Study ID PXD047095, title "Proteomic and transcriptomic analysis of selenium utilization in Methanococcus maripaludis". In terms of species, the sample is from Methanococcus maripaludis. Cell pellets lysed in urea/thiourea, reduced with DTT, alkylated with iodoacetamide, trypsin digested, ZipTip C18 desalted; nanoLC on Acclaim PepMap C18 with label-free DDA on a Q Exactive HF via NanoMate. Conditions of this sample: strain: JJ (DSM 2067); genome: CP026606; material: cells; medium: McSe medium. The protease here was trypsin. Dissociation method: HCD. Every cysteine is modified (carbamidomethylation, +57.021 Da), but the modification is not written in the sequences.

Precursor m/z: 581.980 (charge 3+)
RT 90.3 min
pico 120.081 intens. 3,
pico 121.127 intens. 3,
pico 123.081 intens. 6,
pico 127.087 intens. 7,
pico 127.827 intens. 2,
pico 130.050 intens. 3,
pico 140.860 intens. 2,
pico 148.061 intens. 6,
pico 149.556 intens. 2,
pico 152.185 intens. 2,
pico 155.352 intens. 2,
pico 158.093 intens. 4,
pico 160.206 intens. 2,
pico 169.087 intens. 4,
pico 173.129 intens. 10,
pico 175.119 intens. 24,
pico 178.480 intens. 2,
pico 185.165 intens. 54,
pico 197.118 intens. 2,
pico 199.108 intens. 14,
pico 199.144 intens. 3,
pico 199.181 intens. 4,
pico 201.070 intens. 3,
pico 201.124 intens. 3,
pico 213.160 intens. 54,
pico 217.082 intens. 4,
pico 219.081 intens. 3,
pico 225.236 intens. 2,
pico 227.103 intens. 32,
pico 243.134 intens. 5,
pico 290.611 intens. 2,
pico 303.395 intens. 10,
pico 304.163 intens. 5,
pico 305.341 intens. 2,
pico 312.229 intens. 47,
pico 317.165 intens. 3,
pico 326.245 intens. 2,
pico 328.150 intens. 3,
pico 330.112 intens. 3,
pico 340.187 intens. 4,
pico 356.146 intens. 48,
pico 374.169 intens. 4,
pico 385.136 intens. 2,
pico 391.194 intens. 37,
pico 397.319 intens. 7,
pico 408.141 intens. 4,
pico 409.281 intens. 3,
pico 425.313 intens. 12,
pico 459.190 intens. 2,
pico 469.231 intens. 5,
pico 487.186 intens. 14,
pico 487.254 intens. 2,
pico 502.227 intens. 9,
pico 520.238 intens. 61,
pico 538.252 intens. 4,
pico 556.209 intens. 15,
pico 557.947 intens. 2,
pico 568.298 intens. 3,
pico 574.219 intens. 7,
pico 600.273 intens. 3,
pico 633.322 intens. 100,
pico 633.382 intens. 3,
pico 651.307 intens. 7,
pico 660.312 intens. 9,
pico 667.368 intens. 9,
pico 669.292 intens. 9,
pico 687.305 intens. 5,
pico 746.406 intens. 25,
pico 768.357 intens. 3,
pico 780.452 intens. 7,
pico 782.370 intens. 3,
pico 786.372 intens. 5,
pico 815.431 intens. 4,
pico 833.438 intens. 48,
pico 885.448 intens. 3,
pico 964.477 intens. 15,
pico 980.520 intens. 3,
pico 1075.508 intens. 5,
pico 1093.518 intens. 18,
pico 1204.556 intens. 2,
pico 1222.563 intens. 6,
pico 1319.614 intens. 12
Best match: IVVIPEEMSILESER
Certainty: possible, 50%
Alternative assignments: LVVIPEEMSILESER (possible, 50%)
The I/L forms fit the peaks equally well.
Observed mass: 1742.918 Da
Identified fragments for the first candidate: y1-NH3 at 158.093 | int(SI-CO) at 173.129 | y1 at 175.119 | a2 at 185.165 | int(PE-CO) at 199.108 | int(VV) at 199.144 | int(MS-H2O) at 201.070 | int(SI) at 201.124 | b2 at 213.160 | int(ES) at 217.082 | int(MS) at 219.081 | int(PE) at 227.103 | int(LE) at 243.134 | y2 at 304.163 | b3 at 312.229 | y5++ at 317.165 | int(IPE) at 340.187 | int(PEE) at 356.146 | y3-NH3 at 374.169 | y3 at 391.194 | a4 at 397.319 | int(VVIP) at 409.281 | b4 at 425.313 | int(IPEE) at 469.231 | int(PEEM) at 487.186 | y4-H2O at 502.227 | y4 at 520.238 | int(PEEMS) at 574.219 | y5 at 633.322 | y11-H2O++ at 651.307 | y11++ at 660.312 | int(PEEMSI) at 687.305 | y6 at 746.406 | b7 at 780.452 | y7-H2O at 815.431 | y7 at 833.438 | y8 at 964.477 | b9-H2O at 980.520 | y9-H2O at 1075.508 | y9 at 1093.518 | y10-H2O at 1204.556 | y10 at 1222.563 | y11 at 1319.614